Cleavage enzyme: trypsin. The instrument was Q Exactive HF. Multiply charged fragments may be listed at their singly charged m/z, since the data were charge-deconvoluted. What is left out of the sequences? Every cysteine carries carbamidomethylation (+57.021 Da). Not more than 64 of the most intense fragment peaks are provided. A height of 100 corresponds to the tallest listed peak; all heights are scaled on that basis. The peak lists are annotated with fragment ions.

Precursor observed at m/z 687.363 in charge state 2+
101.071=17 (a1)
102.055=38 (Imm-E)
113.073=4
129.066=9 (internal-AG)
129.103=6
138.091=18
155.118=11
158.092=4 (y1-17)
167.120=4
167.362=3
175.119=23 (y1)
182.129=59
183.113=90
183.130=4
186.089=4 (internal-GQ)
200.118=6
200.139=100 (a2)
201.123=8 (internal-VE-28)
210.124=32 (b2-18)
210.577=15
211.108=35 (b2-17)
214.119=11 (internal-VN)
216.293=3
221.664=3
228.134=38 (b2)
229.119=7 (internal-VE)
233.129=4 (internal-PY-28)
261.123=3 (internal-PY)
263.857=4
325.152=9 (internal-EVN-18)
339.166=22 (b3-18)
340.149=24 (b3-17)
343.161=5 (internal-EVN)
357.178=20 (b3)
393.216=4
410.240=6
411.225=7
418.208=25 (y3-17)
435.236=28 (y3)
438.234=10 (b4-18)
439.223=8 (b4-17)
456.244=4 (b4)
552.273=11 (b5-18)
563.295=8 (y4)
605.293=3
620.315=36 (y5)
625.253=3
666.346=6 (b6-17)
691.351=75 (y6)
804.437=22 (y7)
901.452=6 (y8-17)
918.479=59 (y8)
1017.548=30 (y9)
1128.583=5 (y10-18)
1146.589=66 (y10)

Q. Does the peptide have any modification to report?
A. Nope.

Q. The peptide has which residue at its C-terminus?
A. R = arginine.

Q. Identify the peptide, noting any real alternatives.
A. QVEVNIAGQPYR [high]

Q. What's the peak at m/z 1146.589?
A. m/z 1146.589 is identified as y10, representing the last 10 residues (EVNIAGQPYR), charge 1+.

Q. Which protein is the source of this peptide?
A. Cell division protein ZapA (H16_A2974, Q0K7H1), residues 5 to 16.

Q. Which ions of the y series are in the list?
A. y1, y3, y4, y5, y6, y7, y8, y9 and y10.